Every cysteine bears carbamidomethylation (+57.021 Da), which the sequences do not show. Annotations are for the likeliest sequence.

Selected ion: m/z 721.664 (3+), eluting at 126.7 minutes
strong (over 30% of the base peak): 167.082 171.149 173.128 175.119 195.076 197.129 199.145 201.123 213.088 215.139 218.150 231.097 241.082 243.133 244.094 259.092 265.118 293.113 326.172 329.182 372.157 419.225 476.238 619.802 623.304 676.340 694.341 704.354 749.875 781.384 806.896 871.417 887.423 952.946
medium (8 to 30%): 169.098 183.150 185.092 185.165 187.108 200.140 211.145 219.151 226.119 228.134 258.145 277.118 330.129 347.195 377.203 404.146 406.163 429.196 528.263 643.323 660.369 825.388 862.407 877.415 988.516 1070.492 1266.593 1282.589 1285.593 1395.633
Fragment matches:
  218.150 y(2)
  347.195 y(3)
  476.238 y(4)
  623.304 y(5)
  694.341 y(6)
  825.388 y(7)
  619.802 y(10) 2+
  676.340 y(11) 2+
  749.875 y(12) 2+
  806.896 y(13) 2+
  871.417 y(14) 2+
  952.946 y(15) 2+
  259.092 b(2)
  200.140 y(2)-H2O
  201.123 y(2)-NH3
  329.182 y(3)-H2O
  862.407 y(14)-H2O 2+
  241.082 b(2)-H2O
  404.146 b(3)-H2O
  231.097 a(2)
  330.129 internal EEA
  406.163 internal FEE
  219.151 y(2) isotope
Peptide call: EEYENFLREQMAFEEAK
P(correct): 99%
Alternatives: none close
Mods: none
Chemical formula: C95H139N23O33S
Theoretical neutral mass: 2161.9626 Da
Backbone bonds with an ion: 12 of 16
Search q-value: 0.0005
Protein match: Protein PET100 homolog, mitochondrial (CELE_Y53F4B.14, Q9NAA4)
Position in protein: 64-80
Taxon: Caenorhabditis elegans
Order taken from the database: R8-Q10, A16-K17

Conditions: Organisms in this study: Caenorhabditis elegans and Homo sapiens. Proteolysis: trypsin. Peptides were fragmented with HCD and the spectra were recorded on Q Exactive HF.